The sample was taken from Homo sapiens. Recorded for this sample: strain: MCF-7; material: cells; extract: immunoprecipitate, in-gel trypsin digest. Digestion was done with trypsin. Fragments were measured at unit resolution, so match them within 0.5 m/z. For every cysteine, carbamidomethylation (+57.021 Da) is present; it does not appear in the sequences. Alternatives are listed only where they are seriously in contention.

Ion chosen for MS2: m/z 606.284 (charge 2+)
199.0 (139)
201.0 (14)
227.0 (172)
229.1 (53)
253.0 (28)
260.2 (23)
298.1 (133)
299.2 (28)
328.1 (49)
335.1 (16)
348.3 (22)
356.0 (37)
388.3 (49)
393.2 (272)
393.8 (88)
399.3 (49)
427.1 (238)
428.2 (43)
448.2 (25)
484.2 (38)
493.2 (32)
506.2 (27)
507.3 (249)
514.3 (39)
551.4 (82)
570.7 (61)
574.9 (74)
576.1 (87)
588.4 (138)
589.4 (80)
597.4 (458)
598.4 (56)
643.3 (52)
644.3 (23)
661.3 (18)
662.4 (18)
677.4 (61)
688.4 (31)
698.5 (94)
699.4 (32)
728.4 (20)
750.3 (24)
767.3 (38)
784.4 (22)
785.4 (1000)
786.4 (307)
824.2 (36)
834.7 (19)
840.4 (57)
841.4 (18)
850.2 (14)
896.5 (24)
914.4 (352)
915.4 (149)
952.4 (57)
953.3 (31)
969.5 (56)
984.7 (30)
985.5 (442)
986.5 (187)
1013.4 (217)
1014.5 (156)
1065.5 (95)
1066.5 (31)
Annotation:
mz,ion
260.2,y2
388.3,y3
551.4,y4
698.5,y5
785.4,y6
393.2,y6(2+)
914.4,y7
985.5,y8
493.2,y8(2+)
227.0,b2
298.1,b3
427.1,b4
514.3,b5
661.3,b6
824.2,b7
952.4,b8
1065.5,b9
767.3,y6-18
896.5,y7-18
643.3,b6-18
199.0,a2
399.3,a4
597.4,prec-18(2+)
428.2,b4 iso1
644.3,b6-18 iso1
699.4,y5 iso1
786.4,y6 iso1
915.4,y7 iso1
953.3,b8 iso1
986.5,y8 iso1
1066.5,b9 iso1
Best hit: [Delta:H(2)C(2)]-AEAESM[Oxidation]YQIK [fair]
Measured neutral mass: 1210.553 Da